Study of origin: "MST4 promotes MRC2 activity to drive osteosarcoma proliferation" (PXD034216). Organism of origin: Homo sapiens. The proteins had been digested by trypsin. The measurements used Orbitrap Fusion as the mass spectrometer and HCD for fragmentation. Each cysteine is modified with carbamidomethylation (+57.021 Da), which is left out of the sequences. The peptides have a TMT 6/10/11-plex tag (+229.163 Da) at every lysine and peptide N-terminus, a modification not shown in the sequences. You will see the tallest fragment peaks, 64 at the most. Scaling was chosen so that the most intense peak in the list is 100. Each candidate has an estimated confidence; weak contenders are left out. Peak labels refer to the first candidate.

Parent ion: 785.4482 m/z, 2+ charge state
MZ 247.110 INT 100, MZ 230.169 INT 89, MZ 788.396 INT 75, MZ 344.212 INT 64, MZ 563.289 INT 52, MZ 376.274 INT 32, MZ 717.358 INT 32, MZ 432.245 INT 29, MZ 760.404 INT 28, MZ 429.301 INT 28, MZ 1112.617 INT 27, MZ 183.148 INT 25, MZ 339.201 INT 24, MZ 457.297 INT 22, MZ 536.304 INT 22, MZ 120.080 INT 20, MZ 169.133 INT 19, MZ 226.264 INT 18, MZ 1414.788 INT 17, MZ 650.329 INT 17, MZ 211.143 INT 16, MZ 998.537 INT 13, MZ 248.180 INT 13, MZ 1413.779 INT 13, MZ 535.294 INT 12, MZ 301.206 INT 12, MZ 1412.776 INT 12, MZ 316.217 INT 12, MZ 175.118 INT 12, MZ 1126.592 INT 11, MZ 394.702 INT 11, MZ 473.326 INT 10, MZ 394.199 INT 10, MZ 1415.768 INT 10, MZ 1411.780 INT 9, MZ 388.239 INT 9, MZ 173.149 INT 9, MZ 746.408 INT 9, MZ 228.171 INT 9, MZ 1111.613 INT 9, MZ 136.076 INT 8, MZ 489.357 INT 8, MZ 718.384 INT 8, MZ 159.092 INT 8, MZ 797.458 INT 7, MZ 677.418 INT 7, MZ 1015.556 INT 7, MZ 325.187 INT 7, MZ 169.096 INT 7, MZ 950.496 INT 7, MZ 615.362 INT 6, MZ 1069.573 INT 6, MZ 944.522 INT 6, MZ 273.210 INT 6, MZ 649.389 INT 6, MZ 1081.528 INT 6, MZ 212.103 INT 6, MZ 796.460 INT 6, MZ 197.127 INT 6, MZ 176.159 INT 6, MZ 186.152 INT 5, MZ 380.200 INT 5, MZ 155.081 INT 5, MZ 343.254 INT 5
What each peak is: 376.274 = y1; 489.357 = y2; 677.418 = y4; 1069.573 = y8; 535.294 = y8++; 388.239 = b2; 615.362 = b5; 746.408 = b6; 950.496 = b8; 1081.528 = b9; 473.326 = a3; 120.080 = immonium F; 230.169 = cleaved tag
Peptide candidates:
1) GTLGGMFGMLK (confidence 0.90)
Chemical formula: C65[13C]8H122N14[15N]2O17S2
Mass error: -0.4 ppm
Bonds covered: 8 of 10
From protein: Signal recognition particle receptor subunit alpha (SRPRA, P08240)
Protein positions: 315-325
Neutral mass: 1568.882 Da
Residues whose order the peaks leave open: G1-T2